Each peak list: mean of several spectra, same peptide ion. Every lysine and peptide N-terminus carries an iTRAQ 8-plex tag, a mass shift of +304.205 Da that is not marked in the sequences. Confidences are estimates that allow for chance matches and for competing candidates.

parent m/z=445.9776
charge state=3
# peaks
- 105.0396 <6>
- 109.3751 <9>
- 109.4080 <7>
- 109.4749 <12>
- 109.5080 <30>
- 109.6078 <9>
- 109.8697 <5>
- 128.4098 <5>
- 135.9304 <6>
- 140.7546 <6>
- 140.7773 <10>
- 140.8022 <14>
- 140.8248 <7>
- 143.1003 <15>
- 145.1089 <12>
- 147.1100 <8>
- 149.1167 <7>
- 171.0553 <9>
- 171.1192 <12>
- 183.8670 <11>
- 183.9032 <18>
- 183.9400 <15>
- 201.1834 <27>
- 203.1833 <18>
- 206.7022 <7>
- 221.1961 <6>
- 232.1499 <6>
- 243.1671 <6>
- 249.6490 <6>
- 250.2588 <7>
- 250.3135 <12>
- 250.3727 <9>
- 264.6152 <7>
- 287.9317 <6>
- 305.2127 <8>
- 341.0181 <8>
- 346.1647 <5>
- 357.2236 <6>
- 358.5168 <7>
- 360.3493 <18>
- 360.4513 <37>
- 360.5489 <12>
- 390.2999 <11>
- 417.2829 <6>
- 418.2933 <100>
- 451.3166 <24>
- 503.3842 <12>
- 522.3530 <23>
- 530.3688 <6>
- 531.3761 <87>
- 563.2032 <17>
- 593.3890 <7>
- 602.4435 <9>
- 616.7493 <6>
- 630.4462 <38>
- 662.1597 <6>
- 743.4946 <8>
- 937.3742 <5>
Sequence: LLVLAAK
Conf.: almost certain
Other contenders: none
Mods: only the fixed ones
Matched intensity: 38%
Cleavages seen: 6 of 6
Protein: T-complex protein 1 subunit theta (CCT8, Q94K05)
Annotated peaks: y1 (451.3166) | y2 (522.3530) | y3 (593.3890) | b1 (418.2933) | b2 (531.3761) | b3 (630.4462) | a1 (390.2999) | a2 (503.3842) | whole tag (305.2127)

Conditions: Sample: Arabidopsis thaliana. Note that fragmentation was by HCD.